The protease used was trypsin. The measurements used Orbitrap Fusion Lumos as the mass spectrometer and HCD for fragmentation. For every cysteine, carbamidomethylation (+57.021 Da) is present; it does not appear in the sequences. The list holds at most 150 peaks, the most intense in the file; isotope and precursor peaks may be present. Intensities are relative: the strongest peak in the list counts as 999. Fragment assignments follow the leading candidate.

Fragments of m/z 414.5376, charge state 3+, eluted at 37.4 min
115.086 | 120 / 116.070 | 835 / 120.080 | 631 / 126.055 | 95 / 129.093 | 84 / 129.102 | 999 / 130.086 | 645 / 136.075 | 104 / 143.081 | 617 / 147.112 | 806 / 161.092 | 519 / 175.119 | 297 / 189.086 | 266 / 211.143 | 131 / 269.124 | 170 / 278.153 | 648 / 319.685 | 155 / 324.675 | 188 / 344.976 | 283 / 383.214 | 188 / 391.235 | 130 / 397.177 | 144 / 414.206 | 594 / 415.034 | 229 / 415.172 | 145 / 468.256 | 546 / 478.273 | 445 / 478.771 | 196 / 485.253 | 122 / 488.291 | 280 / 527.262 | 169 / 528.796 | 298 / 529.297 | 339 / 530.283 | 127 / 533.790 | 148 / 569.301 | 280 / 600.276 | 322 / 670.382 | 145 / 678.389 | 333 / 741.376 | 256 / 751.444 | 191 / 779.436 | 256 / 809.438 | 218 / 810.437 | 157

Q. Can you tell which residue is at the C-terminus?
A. Lysine, symbol K.

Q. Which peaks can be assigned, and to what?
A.
ion	m/z
y1-H2O+	129.10
y1-NH3+	130.09
y1+	147.11
a2+	161.09
b2+	189.09
y2+	278.15
y3+	391.24
y8-H3PO4++	478.27
y8-H3PO4++ iso1	478.77
y4+	488.29
y8++	527.26
y9-H3PO4++	528.80
y9-H3PO4++ iso1	529.30
b5-H2O+	569.30

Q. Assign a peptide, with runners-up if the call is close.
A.
  STERLS[Phospho]PLMK (high)